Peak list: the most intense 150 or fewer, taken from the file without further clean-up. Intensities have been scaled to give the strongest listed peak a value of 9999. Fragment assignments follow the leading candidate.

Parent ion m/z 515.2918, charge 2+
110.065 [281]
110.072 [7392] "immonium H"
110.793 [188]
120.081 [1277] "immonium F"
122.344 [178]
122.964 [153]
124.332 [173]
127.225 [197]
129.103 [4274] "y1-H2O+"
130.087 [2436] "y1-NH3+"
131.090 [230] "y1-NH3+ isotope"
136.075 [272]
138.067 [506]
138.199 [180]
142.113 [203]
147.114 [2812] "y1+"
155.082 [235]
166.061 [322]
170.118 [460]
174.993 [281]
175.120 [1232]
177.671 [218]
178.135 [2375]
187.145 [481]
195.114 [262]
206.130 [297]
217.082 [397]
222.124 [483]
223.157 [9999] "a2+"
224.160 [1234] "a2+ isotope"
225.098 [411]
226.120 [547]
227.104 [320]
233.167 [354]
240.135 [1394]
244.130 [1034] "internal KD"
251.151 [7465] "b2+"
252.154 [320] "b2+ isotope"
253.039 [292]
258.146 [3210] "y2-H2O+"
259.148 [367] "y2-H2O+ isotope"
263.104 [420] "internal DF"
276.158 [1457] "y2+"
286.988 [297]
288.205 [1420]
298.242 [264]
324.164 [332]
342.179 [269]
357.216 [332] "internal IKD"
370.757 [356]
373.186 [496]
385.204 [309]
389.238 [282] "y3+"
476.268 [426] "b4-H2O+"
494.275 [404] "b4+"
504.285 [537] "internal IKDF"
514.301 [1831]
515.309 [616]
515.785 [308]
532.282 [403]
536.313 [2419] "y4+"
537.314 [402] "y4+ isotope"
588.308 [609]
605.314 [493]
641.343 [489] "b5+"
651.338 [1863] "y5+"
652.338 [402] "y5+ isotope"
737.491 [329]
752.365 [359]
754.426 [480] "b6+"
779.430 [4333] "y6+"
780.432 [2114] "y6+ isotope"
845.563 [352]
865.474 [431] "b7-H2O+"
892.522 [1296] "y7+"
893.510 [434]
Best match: HIKDFIEK [0.99]
PTMs: none
Calculated monoisotopic mass: 1028.5655 Da
Precursor mass error: +3.5 ppm
Share of listed intensity explained: 73%
Protein: UBX domain-containing protein 2A (UBXN2A, P68543)
Residues whose order the peaks leave open: none

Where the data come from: Sample organism: Homo sapiens. Spectra were acquired by HCD fragmentation.